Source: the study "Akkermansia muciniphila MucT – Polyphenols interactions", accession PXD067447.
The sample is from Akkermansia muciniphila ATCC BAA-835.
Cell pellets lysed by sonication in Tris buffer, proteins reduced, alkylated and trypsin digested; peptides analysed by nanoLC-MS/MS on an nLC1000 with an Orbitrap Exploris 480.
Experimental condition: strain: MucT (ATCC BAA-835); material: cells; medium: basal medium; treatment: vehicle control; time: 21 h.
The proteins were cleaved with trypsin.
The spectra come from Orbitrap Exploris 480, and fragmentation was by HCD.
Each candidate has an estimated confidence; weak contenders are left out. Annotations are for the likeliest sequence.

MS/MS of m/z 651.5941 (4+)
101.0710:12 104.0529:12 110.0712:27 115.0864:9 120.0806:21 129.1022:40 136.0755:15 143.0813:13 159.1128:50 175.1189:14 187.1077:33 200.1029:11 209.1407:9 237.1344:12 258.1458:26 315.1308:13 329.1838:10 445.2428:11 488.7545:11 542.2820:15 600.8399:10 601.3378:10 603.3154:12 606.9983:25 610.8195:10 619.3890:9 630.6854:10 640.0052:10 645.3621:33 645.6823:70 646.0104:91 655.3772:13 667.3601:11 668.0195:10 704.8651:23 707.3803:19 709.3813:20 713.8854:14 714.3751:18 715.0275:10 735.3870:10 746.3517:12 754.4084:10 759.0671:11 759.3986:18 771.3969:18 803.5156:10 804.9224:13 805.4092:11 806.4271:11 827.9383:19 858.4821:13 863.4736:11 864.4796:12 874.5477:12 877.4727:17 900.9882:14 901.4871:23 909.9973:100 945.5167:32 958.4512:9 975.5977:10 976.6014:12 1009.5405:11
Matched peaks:
909.9973: y16^2
159.1128: a2
187.1077: b2
945.5167: y17^2
258.1458: b3
606.9983: y16^3
901.4871: y16-NH3^2
120.0806: imm. F
759.3986: y21^3 iso1
175.1189: y1
900.9882: y16-H2O^2
315.1308: int GEQ
804.9224: y14^2
101.0710: imm. Q
759.0671: y21^3
445.2428: y7-H2O^2
806.4271: y23^3
200.1029: int AAG
1009.5405: y18^2
754.4084: y13^2
630.6854: y17^3
735.3870: y20^3
329.1838: b4
Proposed sequence: SVAAAGEQAPLTLSIADTSRFREGR - very likely, 90%
Formula: C110H183N35O38
Calculated mass: 2602.3463 Da
Precursor error: +0.4 ppm
Backbone bonds with an ion: 10 of 24
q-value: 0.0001
Stretches of unproven order: S1-V2, G6-E7, P10-L11, L13-G24